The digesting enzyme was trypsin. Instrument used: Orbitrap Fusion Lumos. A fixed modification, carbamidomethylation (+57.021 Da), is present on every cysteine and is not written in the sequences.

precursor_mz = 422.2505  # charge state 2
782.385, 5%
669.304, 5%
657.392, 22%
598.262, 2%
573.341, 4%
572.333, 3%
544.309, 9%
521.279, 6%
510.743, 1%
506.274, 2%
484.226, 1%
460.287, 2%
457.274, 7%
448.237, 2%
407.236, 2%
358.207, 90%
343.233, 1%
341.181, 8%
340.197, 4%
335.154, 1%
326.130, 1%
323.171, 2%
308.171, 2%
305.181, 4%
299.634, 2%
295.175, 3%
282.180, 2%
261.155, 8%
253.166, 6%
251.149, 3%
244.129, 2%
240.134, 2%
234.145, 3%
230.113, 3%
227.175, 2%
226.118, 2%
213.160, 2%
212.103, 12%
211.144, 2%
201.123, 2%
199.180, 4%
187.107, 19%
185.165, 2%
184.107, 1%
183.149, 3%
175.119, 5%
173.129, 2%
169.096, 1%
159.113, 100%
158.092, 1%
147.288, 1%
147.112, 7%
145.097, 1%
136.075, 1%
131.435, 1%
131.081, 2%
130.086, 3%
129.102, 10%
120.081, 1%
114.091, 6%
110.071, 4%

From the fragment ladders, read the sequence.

Precursor record: m/z 422.2505 | charge 2+ | neutral mass 842.486 Da.

We read the y series from the C-terminus, starting from water plus a proton (19.018):
y1 147.112: +128.094 = K
y2 261.155: +114.043 = N
y3 358.207: +97.052 = P
y4 457.274: +99.067 = V
y5 544.309: +87.035 = S
y6 657.392: +113.083 = L/I
Last y -> MH+ (whole peptide): 186.10 = a gap that may be S + V (this step gives no order)

These singly charged ions give only part of the sequence: (186.10 Da)LSVPNK. Each L may be isoleucine.

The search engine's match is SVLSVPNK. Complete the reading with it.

186.10: SV, 186.100 by calculation
Calculated mass 842.486 Da; observed 842.486 Da.

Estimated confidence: secure, 99%
Matched peaks: 147.112 -> y1 | 261.155 -> y2 | 358.207 -> y3 | 457.274 -> y4 | 544.309 -> y5 | 657.392 -> y6 | 187.107 -> b2 | 129.102 -> y1-H2O | 130.086 -> y1-NH3 | 244.129 -> y2-NH3 | 340.197 -> y3-H2O | 341.181 -> y3-NH3 | 169.096 -> b2-H2O | 282.180 -> b3-H2O | 159.113 -> a2 | 173.129 -> LS-CO internal | 184.107 -> PN-CO internal | 185.165 -> VL-CO internal | 201.123 -> LS internal | 212.103 -> PN internal | 213.160 -> VL internal